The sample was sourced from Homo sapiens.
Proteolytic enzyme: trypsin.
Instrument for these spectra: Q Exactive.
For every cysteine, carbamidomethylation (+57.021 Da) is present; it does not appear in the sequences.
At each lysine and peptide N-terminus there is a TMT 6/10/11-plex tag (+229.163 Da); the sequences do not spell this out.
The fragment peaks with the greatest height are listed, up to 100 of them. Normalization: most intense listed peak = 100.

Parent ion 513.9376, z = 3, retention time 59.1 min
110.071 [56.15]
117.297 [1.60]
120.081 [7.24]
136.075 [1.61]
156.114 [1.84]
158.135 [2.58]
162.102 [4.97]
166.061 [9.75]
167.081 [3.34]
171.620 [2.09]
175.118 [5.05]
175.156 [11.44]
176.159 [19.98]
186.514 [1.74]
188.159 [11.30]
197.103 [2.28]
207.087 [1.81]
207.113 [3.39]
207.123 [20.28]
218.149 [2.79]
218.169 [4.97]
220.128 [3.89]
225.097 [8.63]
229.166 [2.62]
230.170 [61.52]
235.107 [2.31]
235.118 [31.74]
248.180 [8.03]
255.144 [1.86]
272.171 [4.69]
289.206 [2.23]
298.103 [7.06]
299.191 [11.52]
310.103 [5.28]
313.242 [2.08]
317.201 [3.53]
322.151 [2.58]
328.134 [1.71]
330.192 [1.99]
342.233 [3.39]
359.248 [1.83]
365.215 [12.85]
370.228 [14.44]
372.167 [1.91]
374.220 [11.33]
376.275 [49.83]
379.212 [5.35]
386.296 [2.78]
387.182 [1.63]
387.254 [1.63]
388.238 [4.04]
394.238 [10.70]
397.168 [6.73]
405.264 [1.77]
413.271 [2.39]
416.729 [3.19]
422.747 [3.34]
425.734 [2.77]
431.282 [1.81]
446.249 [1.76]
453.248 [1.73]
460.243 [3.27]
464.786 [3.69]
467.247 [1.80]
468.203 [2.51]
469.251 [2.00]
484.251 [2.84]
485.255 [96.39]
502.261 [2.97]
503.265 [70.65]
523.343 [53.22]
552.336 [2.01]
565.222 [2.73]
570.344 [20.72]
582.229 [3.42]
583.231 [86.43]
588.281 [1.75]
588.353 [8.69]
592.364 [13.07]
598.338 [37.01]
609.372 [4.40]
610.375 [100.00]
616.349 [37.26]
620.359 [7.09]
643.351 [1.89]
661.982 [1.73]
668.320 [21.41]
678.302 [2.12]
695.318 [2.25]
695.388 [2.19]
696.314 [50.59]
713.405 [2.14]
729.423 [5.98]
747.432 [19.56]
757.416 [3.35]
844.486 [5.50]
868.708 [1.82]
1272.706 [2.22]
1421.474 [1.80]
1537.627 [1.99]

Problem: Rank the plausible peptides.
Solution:
1. S[+79.9663]ADLPHSFK: secure, 99%

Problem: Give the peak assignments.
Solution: 376.275 y1 +K, 523.343 y2 +F, 610.375 y3 +S, 747.432 y4 +H, 374.220 y4++, 844.486 y5 +P, 422.747 y5++, 397.168 b1 +S[+79.9663], 468.203 b2 +A, 583.231 b3 +D, 696.314 b4 +L, 359.248 y1-NH3, 592.364 y3-H2O, 729.423 y4-H2O, 365.215 y4-H2O++, 370.228 b2-H3PO4, 485.255 b3-H3PO4, 565.222 b3-H2O, 598.338 b4-H3PO4, 678.302 b4-H2O, 695.388 b5-H3PO4, 416.729 b6-H3PO4++, 460.243 b7-H3PO4++, 668.320 a4, 197.103 internal HS-CO, 207.087 internal HS-H2O, 207.113 internal SF-CO, 207.123 internal PH-CO, 225.097 internal HS, 235.107 internal SF, 235.118 internal PH, 322.151 internal PHS, 372.167 internal HSF, 110.071 immonium H, 120.081 immonium F, 230.170 tag ion

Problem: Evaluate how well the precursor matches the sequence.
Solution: Compared with the calculated m/z (513.9373), the error amounts to +0.6 ppm.

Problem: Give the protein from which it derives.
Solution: FYVE, RhoGEF and PH domain-containing protein 4 (FGD4, Q96M96), residues 702 to 710.

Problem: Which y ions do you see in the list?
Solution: y1, y2, y3, y4 and y5.

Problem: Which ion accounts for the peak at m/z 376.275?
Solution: The peak at m/z 376.275 is the ion y1, which here means the last residue (K), charge 1+.